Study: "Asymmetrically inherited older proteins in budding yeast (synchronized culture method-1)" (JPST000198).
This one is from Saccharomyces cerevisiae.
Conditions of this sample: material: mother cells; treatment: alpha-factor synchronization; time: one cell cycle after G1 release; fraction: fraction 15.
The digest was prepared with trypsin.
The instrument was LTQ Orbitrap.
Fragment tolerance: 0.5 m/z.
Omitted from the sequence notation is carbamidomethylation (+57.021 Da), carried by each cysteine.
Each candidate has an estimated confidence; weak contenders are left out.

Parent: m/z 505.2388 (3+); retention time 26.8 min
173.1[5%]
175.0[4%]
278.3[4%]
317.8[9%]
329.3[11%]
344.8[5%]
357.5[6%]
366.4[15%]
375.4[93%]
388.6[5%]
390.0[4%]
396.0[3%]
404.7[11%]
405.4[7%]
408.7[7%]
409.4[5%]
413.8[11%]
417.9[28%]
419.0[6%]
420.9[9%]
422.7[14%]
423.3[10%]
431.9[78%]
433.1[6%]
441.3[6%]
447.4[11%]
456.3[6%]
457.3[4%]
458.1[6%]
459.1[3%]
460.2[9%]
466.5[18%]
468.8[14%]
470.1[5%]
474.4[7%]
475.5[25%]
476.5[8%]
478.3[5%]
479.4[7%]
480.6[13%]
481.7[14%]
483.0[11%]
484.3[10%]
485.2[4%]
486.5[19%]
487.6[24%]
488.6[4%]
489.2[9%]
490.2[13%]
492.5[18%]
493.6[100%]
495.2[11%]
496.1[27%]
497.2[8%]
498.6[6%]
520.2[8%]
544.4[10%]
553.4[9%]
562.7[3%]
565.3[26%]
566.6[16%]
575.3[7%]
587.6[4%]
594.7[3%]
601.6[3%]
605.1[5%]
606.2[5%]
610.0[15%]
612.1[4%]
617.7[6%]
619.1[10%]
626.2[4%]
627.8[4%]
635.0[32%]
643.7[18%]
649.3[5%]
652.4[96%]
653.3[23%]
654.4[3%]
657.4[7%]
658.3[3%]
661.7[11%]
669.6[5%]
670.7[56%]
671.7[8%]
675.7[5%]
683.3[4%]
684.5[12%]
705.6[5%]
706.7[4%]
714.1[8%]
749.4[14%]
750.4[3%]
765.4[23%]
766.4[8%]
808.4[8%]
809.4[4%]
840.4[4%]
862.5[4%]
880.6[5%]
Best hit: SSAHHNDLSSSLMK [0.99]
Mods: none
Chemical formula: C61H100N20O23S
Calculated mass: 1512.6991 Da
Precursor error: -3.0 ppm
Explained intensity: 42%
Protein: Trehalose synthase complex regulatory subunit TPS3 (TPS3, P38426)
Position in protein: 163-176
Measured neutral mass: 1512.695 Da
Residues the ladder does not order: S11-L12
Labelled peaks: y2 = 278.3, y4 = 478.3, y5 = 565.3, y6 = 652.4, y7 = 765.4, y8 = 880.6, y11^2+ = 635.0, y12^2+ = 670.7, y12^3+ = 447.4, b2 = 175.0, b5 = 520.2, b7 = 749.4, b7^2+ = 375.4, b8^2+ = 431.9, b9^2+ = 475.5, b12^2+ = 619.1, b13^2+ = 684.5, y4-H2O = 460.2, b11-H2O^2+ = 553.4, y6 isotope = 653.3, b7 isotope = 750.4, y7 isotope = 766.4